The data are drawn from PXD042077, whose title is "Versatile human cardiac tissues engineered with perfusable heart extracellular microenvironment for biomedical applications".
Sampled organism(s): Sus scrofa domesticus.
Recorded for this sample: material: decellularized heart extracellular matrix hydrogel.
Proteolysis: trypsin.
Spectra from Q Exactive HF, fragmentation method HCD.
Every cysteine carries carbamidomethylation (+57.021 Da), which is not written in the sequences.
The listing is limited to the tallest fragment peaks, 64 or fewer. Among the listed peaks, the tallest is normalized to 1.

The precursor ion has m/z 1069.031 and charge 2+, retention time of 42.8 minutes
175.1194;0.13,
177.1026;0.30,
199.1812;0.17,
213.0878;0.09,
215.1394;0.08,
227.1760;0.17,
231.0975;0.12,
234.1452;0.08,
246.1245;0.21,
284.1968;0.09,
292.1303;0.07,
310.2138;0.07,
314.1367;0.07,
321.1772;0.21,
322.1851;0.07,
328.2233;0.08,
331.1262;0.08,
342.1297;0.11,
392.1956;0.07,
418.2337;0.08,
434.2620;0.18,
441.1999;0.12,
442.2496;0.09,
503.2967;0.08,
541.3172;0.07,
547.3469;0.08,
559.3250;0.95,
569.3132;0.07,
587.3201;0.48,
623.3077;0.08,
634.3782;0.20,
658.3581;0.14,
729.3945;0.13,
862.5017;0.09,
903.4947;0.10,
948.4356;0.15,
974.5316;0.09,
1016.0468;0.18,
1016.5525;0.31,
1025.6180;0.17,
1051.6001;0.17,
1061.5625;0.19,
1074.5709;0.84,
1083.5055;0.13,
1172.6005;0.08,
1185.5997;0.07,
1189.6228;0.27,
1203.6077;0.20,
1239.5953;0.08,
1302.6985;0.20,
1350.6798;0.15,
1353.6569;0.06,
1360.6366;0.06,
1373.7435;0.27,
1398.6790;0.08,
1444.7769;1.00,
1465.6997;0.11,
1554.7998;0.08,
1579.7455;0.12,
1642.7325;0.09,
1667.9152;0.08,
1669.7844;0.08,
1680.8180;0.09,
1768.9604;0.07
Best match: LLTETNDFEPDEVSLLSSK (99%)
Modifications: none; Elemental formula: C93H149N21O36; Theoretical neutral mass: 2136.0474 Da; Backbone bonds with an ion: 12 of 18; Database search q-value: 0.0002
Marked peaks: 199.1812 a2, 227.1760 b2, 234.1452 y2, 310.2138 b3-H2O, 321.1772 y3, 328.2233 b3, 331.1262 TND internal, 342.1297 EPD internal, 434.2620 y4, 441.1999 PDEV internal, 547.3469 y5, 634.3782 y6, 1074.5709 y10, 1185.5997 y11-H2O, 1203.6077 y11, 1350.6798 y12, 1465.6997 y13, 1579.7455 y14